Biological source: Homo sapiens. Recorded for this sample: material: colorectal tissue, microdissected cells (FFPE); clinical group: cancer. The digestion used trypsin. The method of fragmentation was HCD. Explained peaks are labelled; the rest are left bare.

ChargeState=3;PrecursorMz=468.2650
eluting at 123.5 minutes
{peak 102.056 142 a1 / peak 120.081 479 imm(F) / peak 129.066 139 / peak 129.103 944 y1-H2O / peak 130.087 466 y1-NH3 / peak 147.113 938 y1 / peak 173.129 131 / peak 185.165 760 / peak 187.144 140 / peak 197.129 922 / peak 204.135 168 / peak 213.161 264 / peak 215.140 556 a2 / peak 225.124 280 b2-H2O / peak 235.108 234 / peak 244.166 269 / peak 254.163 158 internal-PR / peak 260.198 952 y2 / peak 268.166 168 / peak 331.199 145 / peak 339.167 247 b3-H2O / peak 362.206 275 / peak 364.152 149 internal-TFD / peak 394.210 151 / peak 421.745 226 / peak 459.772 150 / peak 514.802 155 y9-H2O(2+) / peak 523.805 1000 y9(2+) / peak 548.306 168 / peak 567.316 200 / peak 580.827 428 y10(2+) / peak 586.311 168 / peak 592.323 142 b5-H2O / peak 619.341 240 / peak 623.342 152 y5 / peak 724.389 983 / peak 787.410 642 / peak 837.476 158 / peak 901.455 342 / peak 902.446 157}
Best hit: ELNPRIGTFDLK
ID confidence: 0.99
PTMs: none
Molecular formula: C63H103N17O19
Calculated monoisotopic mass: 1401.7616 Da
Protein: Delta(14)-sterol reductase LBR (LBR, Q14739)
Location: 373-384
Stretches of unproven order: E1-L2, P4-G7, T8-D10